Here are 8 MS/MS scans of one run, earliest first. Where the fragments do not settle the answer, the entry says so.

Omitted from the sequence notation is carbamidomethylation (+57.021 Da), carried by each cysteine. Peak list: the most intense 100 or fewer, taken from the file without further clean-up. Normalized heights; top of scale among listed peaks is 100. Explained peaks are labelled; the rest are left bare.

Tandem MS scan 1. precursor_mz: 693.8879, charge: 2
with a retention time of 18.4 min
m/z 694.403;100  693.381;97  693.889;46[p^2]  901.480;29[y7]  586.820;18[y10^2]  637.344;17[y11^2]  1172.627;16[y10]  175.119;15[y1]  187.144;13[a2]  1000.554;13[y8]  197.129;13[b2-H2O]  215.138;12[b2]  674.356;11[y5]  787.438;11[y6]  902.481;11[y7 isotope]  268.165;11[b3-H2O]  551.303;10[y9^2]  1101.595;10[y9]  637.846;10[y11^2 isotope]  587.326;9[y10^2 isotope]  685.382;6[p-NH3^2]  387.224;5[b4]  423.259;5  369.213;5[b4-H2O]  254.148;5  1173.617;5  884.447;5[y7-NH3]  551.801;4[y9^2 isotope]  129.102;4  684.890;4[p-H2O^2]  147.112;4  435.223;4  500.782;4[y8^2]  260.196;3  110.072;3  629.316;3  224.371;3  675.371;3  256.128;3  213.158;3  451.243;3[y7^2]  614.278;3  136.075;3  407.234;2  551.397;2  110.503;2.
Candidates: {"ITATVNIQENKR": "secure, 99%"}

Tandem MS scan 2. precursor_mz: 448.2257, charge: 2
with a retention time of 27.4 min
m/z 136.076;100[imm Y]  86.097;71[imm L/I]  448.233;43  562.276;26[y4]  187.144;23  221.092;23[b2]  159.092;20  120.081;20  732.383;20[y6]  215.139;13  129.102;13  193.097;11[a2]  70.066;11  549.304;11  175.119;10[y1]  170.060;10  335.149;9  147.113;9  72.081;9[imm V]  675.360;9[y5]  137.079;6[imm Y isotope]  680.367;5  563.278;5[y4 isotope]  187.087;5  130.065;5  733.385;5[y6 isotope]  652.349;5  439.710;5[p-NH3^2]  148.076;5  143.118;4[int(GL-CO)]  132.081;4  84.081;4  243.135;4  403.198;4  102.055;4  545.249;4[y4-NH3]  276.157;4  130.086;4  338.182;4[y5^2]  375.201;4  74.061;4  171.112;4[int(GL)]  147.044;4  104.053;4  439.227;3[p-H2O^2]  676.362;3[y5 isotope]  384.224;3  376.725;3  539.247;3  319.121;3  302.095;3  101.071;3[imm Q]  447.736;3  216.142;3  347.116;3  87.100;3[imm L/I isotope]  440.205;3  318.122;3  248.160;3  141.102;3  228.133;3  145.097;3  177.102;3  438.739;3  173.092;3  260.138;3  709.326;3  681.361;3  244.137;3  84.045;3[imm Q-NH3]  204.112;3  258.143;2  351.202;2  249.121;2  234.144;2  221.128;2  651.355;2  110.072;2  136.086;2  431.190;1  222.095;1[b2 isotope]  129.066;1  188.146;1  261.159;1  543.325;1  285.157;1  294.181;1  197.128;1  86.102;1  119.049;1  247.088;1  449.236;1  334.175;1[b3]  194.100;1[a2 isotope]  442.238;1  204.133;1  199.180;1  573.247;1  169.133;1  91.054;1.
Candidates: {"YGLQCVR": "outside chance, 25%"}

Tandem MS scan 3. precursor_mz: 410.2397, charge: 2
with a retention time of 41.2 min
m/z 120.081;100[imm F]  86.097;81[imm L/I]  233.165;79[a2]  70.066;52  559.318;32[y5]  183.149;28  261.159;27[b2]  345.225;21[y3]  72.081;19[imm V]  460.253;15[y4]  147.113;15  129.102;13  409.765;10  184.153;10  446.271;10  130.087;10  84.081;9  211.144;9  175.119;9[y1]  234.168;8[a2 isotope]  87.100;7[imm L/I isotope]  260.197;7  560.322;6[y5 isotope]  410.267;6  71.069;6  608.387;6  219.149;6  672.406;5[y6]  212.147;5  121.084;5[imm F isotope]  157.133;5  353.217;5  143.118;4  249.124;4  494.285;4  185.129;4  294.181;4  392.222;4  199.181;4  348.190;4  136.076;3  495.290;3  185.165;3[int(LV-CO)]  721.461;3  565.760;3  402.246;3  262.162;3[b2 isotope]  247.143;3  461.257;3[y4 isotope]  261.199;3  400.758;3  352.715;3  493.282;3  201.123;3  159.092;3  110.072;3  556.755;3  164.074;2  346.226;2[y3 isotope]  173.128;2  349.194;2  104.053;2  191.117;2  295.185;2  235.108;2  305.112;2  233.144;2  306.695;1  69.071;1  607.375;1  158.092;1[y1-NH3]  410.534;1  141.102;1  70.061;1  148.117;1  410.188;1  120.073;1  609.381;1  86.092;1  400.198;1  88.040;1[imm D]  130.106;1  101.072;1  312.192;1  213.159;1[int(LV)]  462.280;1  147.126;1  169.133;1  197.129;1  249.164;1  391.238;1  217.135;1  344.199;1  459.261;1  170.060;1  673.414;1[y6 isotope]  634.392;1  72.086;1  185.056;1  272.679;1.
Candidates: {"FLVDGLR": "favoured, 80%"}

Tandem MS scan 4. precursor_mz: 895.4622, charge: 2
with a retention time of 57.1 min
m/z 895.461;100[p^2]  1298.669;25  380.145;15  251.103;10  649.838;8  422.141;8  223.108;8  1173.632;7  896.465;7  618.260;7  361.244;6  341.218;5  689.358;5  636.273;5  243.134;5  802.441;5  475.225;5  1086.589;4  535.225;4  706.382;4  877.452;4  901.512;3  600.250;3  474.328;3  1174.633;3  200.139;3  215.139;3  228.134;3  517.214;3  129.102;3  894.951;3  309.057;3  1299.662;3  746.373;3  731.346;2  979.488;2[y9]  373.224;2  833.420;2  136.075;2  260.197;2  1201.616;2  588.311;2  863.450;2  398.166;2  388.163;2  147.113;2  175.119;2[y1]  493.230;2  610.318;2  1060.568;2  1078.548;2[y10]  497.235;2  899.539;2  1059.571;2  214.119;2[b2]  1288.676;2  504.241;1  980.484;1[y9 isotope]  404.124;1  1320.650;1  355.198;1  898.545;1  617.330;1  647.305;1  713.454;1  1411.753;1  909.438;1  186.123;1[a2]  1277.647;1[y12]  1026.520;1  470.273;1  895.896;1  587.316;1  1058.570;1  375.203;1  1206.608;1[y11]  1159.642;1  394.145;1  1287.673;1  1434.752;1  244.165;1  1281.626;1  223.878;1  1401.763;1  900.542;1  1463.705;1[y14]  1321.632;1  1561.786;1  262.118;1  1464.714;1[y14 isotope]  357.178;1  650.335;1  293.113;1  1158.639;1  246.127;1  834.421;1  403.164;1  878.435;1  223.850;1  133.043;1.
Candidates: {"NVLGEAQVSASMVVETR": "uncertain, 55%"}

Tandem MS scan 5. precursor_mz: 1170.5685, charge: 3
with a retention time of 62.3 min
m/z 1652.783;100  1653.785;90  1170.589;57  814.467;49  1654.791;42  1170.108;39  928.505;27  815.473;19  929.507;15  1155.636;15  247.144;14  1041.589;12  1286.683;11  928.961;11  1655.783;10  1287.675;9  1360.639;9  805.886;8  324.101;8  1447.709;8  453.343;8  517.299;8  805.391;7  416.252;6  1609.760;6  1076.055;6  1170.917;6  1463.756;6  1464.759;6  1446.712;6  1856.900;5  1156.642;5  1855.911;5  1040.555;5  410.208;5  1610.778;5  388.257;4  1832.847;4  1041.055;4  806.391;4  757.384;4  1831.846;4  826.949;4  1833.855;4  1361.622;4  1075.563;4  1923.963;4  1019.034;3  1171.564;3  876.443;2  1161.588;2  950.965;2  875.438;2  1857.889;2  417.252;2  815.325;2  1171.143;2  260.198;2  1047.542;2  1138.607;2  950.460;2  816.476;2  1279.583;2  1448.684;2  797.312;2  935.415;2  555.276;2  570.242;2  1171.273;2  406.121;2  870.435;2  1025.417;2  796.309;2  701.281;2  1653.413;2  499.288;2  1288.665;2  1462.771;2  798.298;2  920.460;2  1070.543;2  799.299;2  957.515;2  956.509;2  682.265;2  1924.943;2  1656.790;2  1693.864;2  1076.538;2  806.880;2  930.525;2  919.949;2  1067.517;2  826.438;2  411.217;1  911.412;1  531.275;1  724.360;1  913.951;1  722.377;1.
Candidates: not identified

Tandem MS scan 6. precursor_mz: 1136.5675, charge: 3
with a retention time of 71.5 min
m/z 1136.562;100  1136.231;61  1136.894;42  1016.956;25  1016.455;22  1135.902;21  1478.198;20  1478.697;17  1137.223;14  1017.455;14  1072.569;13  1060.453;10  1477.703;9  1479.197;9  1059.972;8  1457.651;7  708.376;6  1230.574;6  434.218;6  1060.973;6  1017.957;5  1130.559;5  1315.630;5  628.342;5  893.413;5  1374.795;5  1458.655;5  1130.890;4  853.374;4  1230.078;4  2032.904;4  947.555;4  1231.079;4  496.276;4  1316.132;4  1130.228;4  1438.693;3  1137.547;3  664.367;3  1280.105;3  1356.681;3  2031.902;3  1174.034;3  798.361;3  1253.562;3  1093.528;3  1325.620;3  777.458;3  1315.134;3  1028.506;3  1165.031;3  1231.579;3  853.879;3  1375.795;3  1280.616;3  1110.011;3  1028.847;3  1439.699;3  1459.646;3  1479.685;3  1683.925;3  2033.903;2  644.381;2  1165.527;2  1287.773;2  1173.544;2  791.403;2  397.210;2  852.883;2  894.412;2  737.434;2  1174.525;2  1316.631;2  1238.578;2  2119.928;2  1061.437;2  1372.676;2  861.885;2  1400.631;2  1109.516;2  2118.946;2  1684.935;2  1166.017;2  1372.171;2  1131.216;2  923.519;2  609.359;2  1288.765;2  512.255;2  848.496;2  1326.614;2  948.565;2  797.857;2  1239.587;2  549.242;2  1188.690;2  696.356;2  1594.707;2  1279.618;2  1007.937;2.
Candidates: no peptide assigned

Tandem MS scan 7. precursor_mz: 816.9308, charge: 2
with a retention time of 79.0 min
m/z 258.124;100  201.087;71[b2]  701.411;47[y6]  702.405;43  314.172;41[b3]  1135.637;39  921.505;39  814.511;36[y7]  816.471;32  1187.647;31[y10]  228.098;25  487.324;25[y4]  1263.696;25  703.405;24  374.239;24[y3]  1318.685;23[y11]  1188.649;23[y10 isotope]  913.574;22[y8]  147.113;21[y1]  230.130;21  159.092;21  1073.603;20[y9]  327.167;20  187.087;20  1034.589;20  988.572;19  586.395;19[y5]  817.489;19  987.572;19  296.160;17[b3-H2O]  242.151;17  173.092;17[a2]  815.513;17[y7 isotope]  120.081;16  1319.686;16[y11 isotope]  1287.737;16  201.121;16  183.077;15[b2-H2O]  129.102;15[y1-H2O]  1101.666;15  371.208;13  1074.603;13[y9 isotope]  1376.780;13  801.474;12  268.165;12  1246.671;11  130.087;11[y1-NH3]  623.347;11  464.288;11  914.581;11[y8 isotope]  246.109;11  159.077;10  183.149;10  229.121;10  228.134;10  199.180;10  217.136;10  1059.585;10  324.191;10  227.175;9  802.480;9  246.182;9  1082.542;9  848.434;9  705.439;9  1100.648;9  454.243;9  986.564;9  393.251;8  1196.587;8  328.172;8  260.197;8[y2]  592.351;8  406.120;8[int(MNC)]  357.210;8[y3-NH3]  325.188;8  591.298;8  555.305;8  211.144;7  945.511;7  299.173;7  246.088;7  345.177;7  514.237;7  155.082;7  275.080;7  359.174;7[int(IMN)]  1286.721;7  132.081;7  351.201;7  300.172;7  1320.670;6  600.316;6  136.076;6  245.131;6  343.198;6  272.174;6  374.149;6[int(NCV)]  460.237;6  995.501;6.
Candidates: {"EAIMNCVIDVLNLK via the M+1 peak": "probable, 90%"}

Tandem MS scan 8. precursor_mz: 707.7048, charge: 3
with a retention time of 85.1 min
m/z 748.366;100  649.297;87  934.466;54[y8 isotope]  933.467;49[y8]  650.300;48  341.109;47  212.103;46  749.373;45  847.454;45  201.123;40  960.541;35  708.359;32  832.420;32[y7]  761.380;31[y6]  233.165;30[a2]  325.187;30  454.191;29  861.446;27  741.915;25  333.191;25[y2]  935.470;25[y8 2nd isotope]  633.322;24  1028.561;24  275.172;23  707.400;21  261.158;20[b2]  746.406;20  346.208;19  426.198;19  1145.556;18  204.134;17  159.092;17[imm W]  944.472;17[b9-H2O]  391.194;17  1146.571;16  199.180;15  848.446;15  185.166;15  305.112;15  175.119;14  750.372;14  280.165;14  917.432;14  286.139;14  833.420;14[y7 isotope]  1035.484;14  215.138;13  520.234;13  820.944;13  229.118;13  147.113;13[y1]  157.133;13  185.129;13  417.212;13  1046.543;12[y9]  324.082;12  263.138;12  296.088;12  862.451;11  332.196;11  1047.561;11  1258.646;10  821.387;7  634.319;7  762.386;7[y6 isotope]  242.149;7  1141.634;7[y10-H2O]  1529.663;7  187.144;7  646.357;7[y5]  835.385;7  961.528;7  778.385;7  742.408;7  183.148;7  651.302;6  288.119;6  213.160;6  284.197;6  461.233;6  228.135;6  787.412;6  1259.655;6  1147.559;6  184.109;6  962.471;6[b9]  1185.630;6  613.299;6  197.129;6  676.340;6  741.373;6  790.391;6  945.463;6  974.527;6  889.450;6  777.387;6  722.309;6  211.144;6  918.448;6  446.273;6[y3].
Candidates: {"FLSNWLGSGLLTADAEIWK": "secure, 99%"}

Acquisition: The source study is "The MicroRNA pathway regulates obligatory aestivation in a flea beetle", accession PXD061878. The sample was prepared from Psylliodes chrysocephalus. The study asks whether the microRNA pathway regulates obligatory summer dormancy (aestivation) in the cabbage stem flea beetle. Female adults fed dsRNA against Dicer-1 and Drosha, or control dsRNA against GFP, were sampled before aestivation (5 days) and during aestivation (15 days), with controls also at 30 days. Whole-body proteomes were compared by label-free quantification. Sample details: material: whole body, adult females (pool of 4). The sample was digested using trypsin. Recorded with HCD fragmentation (instrument: Q Exactive).